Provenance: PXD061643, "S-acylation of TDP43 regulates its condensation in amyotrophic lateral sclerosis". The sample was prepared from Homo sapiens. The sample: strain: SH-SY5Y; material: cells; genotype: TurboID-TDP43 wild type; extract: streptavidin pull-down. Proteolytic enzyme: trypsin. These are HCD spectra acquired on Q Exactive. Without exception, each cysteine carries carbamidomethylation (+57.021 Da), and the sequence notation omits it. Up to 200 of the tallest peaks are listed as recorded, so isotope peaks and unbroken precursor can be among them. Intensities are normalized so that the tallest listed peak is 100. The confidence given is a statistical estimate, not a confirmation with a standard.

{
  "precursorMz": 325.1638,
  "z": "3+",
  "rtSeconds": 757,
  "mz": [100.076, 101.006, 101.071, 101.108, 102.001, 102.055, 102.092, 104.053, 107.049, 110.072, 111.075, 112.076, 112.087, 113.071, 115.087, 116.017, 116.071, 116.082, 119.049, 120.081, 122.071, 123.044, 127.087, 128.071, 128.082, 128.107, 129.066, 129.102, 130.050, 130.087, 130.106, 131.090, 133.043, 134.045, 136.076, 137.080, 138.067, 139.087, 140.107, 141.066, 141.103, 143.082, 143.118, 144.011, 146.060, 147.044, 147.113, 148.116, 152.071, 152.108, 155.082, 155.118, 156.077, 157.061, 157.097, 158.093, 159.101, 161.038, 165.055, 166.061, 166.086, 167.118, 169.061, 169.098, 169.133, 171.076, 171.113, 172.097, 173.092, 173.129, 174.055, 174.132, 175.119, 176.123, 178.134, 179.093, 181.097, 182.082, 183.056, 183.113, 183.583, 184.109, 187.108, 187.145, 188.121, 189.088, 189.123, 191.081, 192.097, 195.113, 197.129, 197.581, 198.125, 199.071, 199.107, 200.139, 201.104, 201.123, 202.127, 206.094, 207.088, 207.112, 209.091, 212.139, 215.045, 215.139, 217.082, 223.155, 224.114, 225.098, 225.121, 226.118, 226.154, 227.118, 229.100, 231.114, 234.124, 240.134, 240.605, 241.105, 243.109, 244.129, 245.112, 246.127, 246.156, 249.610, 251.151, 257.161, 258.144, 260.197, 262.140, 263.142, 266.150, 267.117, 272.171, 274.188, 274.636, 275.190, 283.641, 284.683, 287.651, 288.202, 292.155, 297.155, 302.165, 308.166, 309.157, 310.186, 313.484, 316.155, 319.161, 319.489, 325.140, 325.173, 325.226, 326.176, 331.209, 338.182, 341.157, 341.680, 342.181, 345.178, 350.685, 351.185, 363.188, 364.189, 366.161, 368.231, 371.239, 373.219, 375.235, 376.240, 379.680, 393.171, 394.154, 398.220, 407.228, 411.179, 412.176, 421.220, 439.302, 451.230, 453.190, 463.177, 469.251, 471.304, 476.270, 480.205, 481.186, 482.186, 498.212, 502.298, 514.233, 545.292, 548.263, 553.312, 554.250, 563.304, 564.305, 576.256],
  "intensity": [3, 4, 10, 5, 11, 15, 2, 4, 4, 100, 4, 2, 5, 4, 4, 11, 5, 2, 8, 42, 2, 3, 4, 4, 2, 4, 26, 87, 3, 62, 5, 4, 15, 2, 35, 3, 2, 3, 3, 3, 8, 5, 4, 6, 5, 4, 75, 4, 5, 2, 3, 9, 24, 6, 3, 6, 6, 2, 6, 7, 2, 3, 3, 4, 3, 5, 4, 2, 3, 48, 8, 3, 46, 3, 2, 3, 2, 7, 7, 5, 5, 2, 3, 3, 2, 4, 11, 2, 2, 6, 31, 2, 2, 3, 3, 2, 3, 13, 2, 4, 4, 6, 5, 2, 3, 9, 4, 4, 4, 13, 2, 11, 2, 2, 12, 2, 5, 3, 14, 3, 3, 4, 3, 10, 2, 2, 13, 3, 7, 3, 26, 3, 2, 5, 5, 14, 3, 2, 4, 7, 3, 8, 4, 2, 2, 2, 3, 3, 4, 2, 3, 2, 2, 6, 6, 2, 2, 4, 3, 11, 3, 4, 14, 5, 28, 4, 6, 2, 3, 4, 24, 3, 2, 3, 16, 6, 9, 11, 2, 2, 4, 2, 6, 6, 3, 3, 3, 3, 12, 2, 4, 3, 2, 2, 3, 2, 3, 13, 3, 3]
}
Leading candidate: CLHSLTDK
Probability: 99%
Modified residues: only the fixed ones | Calculated mass: 972.4699 Da | Precursor error: -0.3 ppm | Backbone bonds with an ion: 7 of 7 | Protein: Symplekin (SYMPK, Q92797) | Position in protein: 859-866 | Taxon: Homo sapiens | Residues whose order the peaks leave open: none
Annotation: 110.072 is Imm-H | 129.102 is y1-H2O | 147.113 is y1 | 130.087 is y1-NH3 | 363.188 is y3 | 262.140 is y2 | 133.043 is a1 | 240.605 is b4-H2O 2+ | 350.685 is y6 2+ | 563.304 is y5 | 411.179 is b3 | 341.680 is y6-H2O 2+ | 246.127 is a2 | 407.228 is y7 2+ | 398.220 is y7-H2O 2+ | 101.108 is Imm-K | 234.124 is y6 3+ | 130.106 is y1-H2O iso1 | 351.185 is y6 2+ iso1 | 206.094 is b3 2+ | 148.116 is y1 iso1 | 338.182 is int. LHS | 131.090 is y1-NH3 iso1 | 345.178 is y3-H2O | 364.189 is y3 iso1 | 498.212 is b4 | 244.129 is y2-H2O | 111.075 is Imm-H iso1 | 393.171 is b3-H2O | 241.105 is b4-H2O 2+ iso1 | 319.161 is parent-H2O 3+ | 173.092 is y3-H2O 2+ | 476.270 is y4 | 480.205 is b4-H2O | 263.142 is y2 iso1 | 564.305 is y5 iso1 | 245.112 is y2-NH3 | 342.181 is y6-H2O 2+ iso1 | 545.292 is y5-H2O | 249.610 is b4 2+ | 134.045 is a1 iso1 | 319.489 is parent-NH3 3+